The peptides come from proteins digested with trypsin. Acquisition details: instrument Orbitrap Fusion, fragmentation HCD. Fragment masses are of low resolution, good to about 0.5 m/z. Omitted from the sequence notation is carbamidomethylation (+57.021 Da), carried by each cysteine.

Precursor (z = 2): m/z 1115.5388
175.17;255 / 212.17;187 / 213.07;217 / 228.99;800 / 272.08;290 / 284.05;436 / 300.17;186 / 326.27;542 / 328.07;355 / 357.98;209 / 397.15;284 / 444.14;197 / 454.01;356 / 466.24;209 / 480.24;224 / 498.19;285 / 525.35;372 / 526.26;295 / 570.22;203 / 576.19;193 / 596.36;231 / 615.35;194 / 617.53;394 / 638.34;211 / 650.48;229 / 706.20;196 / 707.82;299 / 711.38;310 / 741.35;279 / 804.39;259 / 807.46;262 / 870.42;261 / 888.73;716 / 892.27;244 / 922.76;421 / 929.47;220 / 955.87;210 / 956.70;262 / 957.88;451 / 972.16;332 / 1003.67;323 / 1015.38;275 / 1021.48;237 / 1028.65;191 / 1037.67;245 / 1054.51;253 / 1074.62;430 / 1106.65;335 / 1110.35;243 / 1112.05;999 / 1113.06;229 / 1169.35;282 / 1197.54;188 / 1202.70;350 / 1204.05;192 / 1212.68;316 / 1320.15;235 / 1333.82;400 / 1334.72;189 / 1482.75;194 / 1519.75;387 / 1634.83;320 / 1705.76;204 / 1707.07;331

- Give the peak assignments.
  y1 = 175.17, y5 = 617.53, y8 = 888.73, y9 = 1003.67, y10 = 1074.62, y11 = 1202.70, y12 = 1333.82, y14 = 1519.75, y15 = 1634.83, y16 = 1705.76, b3 = 284.05, b4 = 397.15, b5 = 525.35, b6 = 596.36, b7 = 711.38, b15-H2O = 1482.75, p-H2O++ = 1106.65, y12 isotope = 1334.72

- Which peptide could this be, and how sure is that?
  APDLQADGEMQADSALSELIR 0.99